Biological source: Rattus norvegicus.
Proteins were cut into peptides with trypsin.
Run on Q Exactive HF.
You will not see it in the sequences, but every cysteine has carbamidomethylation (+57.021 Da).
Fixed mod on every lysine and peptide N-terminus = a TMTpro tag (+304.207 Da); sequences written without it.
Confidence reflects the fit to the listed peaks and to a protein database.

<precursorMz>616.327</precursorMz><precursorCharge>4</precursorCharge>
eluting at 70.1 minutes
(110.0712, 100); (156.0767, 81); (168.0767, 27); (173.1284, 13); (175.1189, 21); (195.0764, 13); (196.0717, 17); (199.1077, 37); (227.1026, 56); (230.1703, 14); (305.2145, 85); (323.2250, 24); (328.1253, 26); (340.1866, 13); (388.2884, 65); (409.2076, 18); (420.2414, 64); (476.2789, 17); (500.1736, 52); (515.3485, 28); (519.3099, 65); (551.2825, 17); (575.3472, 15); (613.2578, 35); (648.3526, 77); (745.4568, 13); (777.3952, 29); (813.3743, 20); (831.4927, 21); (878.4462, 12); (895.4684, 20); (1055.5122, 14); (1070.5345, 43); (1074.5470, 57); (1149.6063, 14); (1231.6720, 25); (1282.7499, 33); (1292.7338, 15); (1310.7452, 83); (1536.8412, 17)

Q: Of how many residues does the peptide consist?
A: It has 17 residues.

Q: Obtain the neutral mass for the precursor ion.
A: Computed: 2461.279 Da. Method: (m/z − 1.00728) × 4.

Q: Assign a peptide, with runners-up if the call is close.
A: DVEETKPELSLLGDGDH (confidence 99%)

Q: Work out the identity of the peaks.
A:
110.0712,imm H
156.0767,y1
199.1077,int(PE-CO)
227.1026,int(PE)
305.2145,cleaved tag
328.1253,y3
340.1866,int(PEL)
420.2414,b1
500.1736,y5
519.3099,b2
613.2578,y6
648.3526,b3
777.3952,b4
813.3743,y8
878.4462,b5
1282.7499,a6
1292.7338,b6-H2O
1310.7452,b6
1536.8412,b8

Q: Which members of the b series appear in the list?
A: b1, b2, b3, b4, b5, b6 and b8.

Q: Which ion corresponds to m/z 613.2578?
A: The peak at m/z 613.2578 is assigned to y6, which represents the last 6 residues (LGDGDH), charge 1+.

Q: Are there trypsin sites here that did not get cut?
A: No missed cleavages.